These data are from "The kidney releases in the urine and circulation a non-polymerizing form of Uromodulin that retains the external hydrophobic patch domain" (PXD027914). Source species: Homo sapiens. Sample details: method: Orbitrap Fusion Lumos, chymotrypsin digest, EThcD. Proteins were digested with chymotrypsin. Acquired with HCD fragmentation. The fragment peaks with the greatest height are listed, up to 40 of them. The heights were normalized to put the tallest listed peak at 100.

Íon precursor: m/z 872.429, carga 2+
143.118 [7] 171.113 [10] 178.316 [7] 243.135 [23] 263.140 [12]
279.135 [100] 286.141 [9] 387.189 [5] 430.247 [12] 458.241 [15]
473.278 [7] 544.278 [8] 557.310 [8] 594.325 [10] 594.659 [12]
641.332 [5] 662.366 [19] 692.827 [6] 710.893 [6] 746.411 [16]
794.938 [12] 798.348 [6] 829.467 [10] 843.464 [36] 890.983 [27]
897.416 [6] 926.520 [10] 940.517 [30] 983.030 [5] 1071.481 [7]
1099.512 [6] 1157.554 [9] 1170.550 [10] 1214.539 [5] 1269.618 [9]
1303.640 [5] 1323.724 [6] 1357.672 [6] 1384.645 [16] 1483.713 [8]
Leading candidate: VADTSLTDMHVVDVEL - confident, 99%
Monoisotopic mass: 1742.8397 Da
Share of listed intensity explained: 24%
Backbone bonds with an ion: 9 of 15
Protein match: Aspartate dehydrogenase domain-containing protein (ASPDH, A6ND91)
Position in protein: 214-229
Precursor neutral mass: 1742.843 Da
Residues whose order the peaks leave open: V1-A2, S5-L6, T7-H10, E15-L16
Fragment assignments:
ion	m/z
a2	143.118
b2	171.113
y2-H2O	243.135
b3	286.141
b4	387.189
b13^2	692.827
b10	1071.481
y10	1157.554
b11	1170.550
b12	1269.618
y12	1357.672
b13	1384.645
b14	1483.713